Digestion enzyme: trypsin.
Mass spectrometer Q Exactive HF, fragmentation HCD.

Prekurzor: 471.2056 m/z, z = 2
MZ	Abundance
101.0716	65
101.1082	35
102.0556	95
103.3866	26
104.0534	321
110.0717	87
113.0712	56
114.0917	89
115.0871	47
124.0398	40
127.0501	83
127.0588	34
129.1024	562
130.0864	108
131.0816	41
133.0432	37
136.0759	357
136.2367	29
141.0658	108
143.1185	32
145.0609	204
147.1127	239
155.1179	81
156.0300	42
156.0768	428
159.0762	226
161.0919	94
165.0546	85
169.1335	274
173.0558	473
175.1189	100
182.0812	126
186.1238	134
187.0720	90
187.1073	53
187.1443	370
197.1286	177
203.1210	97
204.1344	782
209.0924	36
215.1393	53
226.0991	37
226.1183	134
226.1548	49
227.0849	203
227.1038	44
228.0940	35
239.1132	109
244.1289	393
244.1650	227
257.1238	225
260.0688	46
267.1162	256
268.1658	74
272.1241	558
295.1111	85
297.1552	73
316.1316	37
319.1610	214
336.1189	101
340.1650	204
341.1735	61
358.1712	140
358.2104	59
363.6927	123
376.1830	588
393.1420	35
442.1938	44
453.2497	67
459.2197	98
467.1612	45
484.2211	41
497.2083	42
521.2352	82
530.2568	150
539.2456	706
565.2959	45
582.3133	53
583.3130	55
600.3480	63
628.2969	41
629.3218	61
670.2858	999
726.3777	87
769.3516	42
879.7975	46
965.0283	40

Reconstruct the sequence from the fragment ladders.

The precursor ion at m/z 471.2056 carries charge 2+, so its neutral mass is 940.397 Da.

y ions read from the C-terminal end; the starting point is water plus a proton (19.018):
y1 147.1127: +128.0949 = K
y2 204.1344: +57.0217 = G
y3 319.1610: +115.0266 = D
y4 376.1830: +57.0220 = G
y5 539.2456: +163.0626 = Y
y6 670.2858: +131.0402 = M
y7 769.3516: +99.0658 = V
Remaining mass between the last y ion and MH+: 172.05 = a mass that would fit D + G

b ladder as read from the N-terminus, with a proton (1.007) as the base:
b2 173.0558: +172.0485 = a mass that would fit D + G
b3 272.1241: +99.0683 = V

Reading, N- to C-terminus: [172.0485 Da]VMYGDGK (unresolved stretches are given as masses).

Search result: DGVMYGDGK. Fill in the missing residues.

DG weighs 172.048, for the gap of 172.0485.
Whole peptide: calculated 940.396 Da, measured 940.397.

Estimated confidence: 99%
Fragment assignments: imm. K (101.11), imm. M (104.05), y1-H2O (129.10), y1-NH3 (130.09), imm. Y (136.08), a2 (145.06), y1 (147.11), b2 (173.06), y2-H2O (186.12), y2-NH3 (187.11), y2 (204.13), a3 (244.13), int MY-CO (267.12), b3 (272.12), int MY (295.11), y3 (319.16), int YGD (336.12), y4-H2O (358.17), y4 (376.18), int YGDG (393.14), int MYGD (467.16), y5-H2O (521.24), y5 (539.25), y6 (670.29), y7 (769.35)